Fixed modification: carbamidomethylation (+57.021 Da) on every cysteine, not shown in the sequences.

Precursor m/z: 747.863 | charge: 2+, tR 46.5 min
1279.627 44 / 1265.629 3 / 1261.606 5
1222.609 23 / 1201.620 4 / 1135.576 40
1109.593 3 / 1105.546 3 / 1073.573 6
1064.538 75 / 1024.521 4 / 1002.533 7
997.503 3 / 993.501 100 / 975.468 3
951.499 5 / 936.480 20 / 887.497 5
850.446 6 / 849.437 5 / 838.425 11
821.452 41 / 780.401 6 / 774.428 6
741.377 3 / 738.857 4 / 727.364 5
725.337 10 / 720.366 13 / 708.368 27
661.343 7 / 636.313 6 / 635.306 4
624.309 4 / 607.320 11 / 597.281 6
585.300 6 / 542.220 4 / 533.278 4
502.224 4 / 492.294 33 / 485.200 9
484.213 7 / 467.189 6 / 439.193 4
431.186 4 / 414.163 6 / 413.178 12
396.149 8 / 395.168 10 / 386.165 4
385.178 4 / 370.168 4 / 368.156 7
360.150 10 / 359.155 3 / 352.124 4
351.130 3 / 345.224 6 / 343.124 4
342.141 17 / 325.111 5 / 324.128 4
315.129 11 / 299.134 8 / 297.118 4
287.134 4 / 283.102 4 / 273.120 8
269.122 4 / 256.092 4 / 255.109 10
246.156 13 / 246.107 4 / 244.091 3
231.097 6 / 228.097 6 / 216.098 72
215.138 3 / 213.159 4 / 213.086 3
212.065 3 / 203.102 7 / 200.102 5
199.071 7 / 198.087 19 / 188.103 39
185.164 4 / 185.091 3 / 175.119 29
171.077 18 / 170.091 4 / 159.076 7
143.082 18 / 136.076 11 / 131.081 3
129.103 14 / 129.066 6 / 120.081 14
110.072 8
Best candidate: NTGSAAGDLTDFVAR (confident)
Mods: none
Matched intensity: 70%
Protein: Fatty acid synthase (Acyl-CoA synthase) (FRAAL4918, Q0RG30)
Position in protein: 442-456
Species: Frankia alni
Precursor neutral mass: 1493.711 Da
Peak annotations:
y1: 175.119
y2: 246.156
y3: 345.224
y4: 492.294
y5: 607.320
y6: 708.368
y7: 821.452
y8: 936.480
y9: 993.501
y10: 1064.538
y11: 1135.576
y12: 1222.609
y13: 1279.627
b2: 216.098
b3: 273.120
b4: 360.150
b5: 431.186
b6: 502.224
b2-H2O: 198.087
b2-NH3: 199.071
b3-H2O: 255.109
b3-NH3: 256.092
b4-H2O: 342.141
b4-NH3: 343.124
b5-H2O: 413.178
b5-NH3: 414.163
b6-H2O: 484.213
b6-NH3: 485.200
b7-NH3: 542.220
a2: 188.103
precursor-H2O 2+: 738.857
internal AG: 129.066
internal TG-CO: 131.081
internal AA: 143.082
internal TG: 159.076
internal AAG: 200.102
internal LT: 215.138
internal TGS-H2O: 228.097
internal AGD: 244.091
internal TGS: 246.107
internal GSAA: 287.134
internal AAGD: 315.129
imm F: 120.081

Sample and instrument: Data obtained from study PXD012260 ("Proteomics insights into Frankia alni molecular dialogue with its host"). Organism(s): Frankia alni ACN14a. Sample details: strain: ACN14a. Digested with trypsin. The instrument used was Q Exactive.